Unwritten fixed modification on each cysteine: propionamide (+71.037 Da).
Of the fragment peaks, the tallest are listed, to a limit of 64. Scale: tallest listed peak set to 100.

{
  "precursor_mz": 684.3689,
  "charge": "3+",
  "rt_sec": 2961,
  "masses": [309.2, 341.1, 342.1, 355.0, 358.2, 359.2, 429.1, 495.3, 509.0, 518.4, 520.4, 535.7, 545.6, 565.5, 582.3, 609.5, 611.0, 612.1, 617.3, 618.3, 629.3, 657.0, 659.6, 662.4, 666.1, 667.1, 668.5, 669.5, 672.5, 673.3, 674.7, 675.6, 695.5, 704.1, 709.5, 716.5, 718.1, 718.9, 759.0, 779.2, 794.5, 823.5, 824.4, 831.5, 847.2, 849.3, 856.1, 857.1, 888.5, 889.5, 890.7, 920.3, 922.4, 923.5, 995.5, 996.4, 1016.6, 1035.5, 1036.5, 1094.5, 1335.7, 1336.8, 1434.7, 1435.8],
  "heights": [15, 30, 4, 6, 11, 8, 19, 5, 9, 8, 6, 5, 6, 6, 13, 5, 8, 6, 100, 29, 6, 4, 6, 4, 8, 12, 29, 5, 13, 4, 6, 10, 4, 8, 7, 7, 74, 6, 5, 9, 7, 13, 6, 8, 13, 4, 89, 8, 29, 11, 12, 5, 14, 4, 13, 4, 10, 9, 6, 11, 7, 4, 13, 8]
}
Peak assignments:
m/z 520.4: y4
m/z 617.3: y5
m/z 309.2: y5^2
m/z 716.5: y6
m/z 831.5: y7
m/z 888.5: y8
m/z 1016.6: y9
m/z 509.0: y9^2
m/z 565.5: y10^2
m/z 629.3: y11^2
m/z 779.2: y14^2
m/z 856.1: y16^2
m/z 341.1: b3
m/z 495.3: b5
m/z 794.5: b8
m/z 922.4: b9
m/z 1035.5: b10
m/z 518.4: b10^2
m/z 582.3: b11^2
m/z 611.0: b12^2
m/z 1335.7: b13
m/z 668.5: b13^2
m/z 1434.7: b14
m/z 718.1: b14^2
m/z 890.7: b17^2
m/z 618.3: y5 M+1
m/z 889.5: y8 M+1
m/z 923.5: b9 M+1
m/z 1036.5: b10 M+1
m/z 1336.8: b13 M+1
m/z 1435.8: b14 M+1
Call: LVQPGPTTQIQGDVPFTPR, probability 99%
PTMs: none
Theoretical neutral mass: 2050.0847 Da
Precursor mass error: +0.1 ppm
Backbone bonds with an ion: 11 of 18
Measured neutral mass: 2050.085 Da

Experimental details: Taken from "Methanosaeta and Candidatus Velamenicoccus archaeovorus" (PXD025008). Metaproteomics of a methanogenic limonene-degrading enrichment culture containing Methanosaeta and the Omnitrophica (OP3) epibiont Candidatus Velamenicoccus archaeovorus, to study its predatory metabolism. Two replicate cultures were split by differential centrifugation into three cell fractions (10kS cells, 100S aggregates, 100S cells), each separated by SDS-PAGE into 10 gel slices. Protease: trypsin. Precursors were fragmented using CID; instrument: LTQ Orbitrap Velos. Fragment m/z values are accurate only to about 0.5.